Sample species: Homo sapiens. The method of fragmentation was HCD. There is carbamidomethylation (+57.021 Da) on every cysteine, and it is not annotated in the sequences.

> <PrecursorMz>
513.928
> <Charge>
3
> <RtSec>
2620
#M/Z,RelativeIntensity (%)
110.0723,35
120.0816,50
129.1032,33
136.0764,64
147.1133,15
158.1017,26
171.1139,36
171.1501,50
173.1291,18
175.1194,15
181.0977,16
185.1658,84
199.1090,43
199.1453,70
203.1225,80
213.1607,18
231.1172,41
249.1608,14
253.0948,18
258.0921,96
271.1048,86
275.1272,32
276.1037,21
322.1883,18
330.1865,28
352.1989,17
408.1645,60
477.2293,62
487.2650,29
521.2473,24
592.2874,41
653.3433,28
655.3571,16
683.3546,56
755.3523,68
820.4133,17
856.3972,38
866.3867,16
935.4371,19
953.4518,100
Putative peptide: GSMVVIPTYALHHD
Probability correct: 0.99
Mods: none; Elemental formula: C69H106N18O20S; Share of listed intensity explained: 82%; Backbone bonds with an ion: 8 of 13; Observed mass: 1538.762 Da; Residues whose order the peaks leave open: G1-M3, V4-I6, H13-D14
Peak assignments: y2 = 271.1048; y3 = 408.1645; y4 = 521.2473; y5 = 592.2874; y6 = 755.3523; y7 = 856.3972; y8 = 953.4518; y8++ = 477.2293; b3 = 276.1037; y2-H2O = 253.0948; y8-H2O = 935.4371; b3-H2O = 258.0921; internal-PT-CO = 171.1139; internal-VV-CO = 171.1501; internal-PT-H2O = 181.0977; internal-VI-CO = 185.1658; internal-PT = 199.1090; internal-VV = 199.1453; internal-MV-CO = 203.1225; internal-VI = 213.1607; internal-MV = 231.1172; internal-HH = 275.1272; internal-ALH = 322.1883; internal-MVV = 330.1865; internal-PTYALH = 683.3546; imm H = 110.0723; imm Y = 136.0764